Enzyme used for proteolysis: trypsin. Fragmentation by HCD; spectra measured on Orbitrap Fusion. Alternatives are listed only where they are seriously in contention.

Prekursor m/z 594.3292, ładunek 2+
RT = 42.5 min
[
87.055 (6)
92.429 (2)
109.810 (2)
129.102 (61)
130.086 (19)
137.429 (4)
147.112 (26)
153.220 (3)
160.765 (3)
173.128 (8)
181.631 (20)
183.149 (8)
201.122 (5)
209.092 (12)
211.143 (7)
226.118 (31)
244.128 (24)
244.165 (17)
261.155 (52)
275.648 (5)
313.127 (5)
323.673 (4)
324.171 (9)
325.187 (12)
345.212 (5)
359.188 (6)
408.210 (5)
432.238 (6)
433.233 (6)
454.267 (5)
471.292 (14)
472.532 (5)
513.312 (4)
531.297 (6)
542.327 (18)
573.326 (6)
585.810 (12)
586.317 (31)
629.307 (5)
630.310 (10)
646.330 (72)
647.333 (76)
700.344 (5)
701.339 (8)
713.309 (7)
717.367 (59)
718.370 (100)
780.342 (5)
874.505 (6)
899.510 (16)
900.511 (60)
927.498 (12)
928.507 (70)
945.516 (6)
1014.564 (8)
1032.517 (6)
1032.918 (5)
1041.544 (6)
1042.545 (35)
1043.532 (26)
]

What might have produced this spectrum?
RFQVDAPLNK
Certainty: firm, 99%
Could also be: none

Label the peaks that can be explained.
y1	147.112
y2	261.155
y4	471.292
y5	542.327
b3	432.238
b4	531.297
b5	646.330
b5²⁺	323.673
b6	717.367
b6²⁺	359.188
b8	927.498
b9	1041.544
y1-H2O	129.102
y1-NH3	130.086
y2-NH3	244.128
y4-NH3	454.267
b5-NH3	629.307
b6-NH3	700.344
a8	899.510
p-NH3²⁺	585.810
int PLN	325.187
N immonium	87.055

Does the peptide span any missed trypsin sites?
1 altogether: after R1.

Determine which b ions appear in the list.
b3, b4, b5, b6, b8 and b9.